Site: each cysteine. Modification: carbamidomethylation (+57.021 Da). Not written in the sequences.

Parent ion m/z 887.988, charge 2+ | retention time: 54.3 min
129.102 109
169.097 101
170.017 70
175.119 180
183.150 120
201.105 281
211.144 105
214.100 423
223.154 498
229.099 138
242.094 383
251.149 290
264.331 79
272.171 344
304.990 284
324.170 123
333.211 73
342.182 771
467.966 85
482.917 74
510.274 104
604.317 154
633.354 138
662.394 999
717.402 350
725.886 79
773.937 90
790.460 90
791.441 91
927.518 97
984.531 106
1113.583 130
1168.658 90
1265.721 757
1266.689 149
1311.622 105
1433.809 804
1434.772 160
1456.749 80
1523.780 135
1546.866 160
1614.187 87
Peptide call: MPLPAPALGHQPPPVPR, almost certain
Modified residues: none | Explained intensity: 67% | Cleavages seen: 10 of 16 | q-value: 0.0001 | Organism: Mus musculus | Neutral mass: 1773.961 Da | Stretches of unproven order: M1-P2, P4-A5, A7-L8, P12-V15
Identified fragments: 169.097 = internal-PA, 175.119 = y1, 183.150 = internal-PL-CO, 201.105 = a2, 211.144 = internal-PL, 229.099 = b2, 272.171 = y2, 324.170 = b3-H2O, 342.182 = b3, 510.274 = b5, 604.317 = internal-PALGHQ, 633.354 = y12(2+), 662.394 = y6, 717.402 = y14(2+), 773.937 = y15(2+), 790.460 = y7, 791.441 = b8, 927.518 = y8, 984.531 = y9, 1113.583 = b11, 1168.658 = y11, 1265.721 = y12, 1433.809 = y14, 1546.866 = y15

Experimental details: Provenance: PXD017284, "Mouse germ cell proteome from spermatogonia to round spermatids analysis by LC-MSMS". Origin (species): Mus musculus. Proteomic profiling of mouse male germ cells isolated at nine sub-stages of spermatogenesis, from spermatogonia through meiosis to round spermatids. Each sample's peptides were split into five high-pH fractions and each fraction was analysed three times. The sample: material: male germ cells; fraction: fraction 5. Digestion enzyme: trypsin. The instrument was Q Exactive HF, and the fragmentation method was HCD.